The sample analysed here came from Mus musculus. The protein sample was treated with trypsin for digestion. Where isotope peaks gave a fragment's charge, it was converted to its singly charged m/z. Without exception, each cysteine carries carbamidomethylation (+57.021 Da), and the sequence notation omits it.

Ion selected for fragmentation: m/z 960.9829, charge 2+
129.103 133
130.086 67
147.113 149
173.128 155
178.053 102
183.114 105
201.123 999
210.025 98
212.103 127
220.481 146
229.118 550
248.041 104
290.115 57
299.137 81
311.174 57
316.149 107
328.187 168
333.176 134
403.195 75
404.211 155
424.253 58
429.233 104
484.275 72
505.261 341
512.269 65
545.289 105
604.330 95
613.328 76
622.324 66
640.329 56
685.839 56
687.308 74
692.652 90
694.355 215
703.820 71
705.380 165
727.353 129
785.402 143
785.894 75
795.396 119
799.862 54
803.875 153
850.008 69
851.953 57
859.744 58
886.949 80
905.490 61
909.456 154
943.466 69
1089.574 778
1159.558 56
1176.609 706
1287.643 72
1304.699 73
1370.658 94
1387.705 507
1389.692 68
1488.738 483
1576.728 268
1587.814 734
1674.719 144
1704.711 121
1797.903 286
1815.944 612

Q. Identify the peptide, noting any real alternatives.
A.
* GDIVMTQSPSSLTVTAGEK 0.99

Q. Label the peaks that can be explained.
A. y1-H2O 129.103, y1-NH3 130.086, y1 147.113, y3-NH3 316.149, int DIV 328.187, y3 333.176, y4 404.211, y5 505.261, y11²⁺ 545.289, y6 604.330, y14-H2O²⁺ 694.355, y7 705.380, b7-H2O 727.353, y9 905.490, y11 1089.574, y12 1176.609, y13-NH3 1287.643, y14-H2O 1387.705

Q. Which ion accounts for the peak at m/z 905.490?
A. The signal at m/z 905.490 is annotated y9: the last 9 residues (SLTVTAGEK), charge 1+.

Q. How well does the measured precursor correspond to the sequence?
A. The error is +0.1 ppm, given a calculated m/z of 960.9828.